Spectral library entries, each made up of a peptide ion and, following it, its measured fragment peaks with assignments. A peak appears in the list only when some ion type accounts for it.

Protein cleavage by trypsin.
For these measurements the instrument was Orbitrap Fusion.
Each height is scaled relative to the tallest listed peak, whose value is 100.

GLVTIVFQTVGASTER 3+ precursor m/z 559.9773
143.117 20 a2
171.113 9 b2
173.128 4 VT-28 internal
175.118 9 y1
185.165 6 LV-28 internal
187.144 8 TI-28 internal
201.123 8 VT internal
213.161 4 LV internal
215.139 10 TI internal
270.181 9 b3
353.217 9 b4-18
371.230 5 b4
465.733 7 y9-18^2
466.299 7 b5-18
484.317 5 b5
492.239 7 y4
563.276 9 y5
620.299 100 y6
719.369 15 y7
820.414 24 y8
1077.529 7 y10-18
1095.542 7 y10
Est. probability: 0.99